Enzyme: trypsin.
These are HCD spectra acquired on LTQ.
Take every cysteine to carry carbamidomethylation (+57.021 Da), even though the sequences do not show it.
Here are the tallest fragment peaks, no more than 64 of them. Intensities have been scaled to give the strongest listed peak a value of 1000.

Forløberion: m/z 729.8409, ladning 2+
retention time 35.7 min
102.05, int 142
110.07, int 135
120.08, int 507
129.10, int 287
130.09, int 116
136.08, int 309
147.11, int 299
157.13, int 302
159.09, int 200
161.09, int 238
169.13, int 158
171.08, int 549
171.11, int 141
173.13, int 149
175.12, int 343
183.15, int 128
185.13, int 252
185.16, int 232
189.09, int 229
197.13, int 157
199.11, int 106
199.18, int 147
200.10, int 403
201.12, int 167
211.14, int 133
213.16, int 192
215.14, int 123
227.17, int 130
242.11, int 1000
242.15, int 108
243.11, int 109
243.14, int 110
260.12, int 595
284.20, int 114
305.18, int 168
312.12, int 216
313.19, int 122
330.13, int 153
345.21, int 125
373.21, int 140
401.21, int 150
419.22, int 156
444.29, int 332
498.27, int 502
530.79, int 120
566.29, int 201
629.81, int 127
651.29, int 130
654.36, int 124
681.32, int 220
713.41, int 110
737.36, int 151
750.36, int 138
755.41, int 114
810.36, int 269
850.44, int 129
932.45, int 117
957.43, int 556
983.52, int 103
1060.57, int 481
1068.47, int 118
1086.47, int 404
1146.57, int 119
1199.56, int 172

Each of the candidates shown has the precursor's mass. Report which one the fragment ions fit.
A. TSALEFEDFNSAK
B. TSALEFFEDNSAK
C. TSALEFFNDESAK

Choose A, TSALEFEDFNSAK. Matched b and y ions stand at 12 for A, 10 for B and 9 for C.

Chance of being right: 0.99
Assignments: 242.11 b3-H2O, 260.12 b3, 957.43 y8, 171.08 b2-H2O, 120.08 Imm-F, 1086.47 y9, 157.13 int AL-CO, 147.11 y1, 129.10 y1-H2O, 810.36 y7, 185.13 int AL, 161.09 a2, 189.09 b2, 681.32 y6, 566.29 y5, 1199.56 y10, 305.18 y3, 201.12 y2-NH3, 419.22 y4, 102.05 Imm-E, 373.21 b4, 345.21 a4, 1068.47 y9-H2O, 130.09 y1-NH3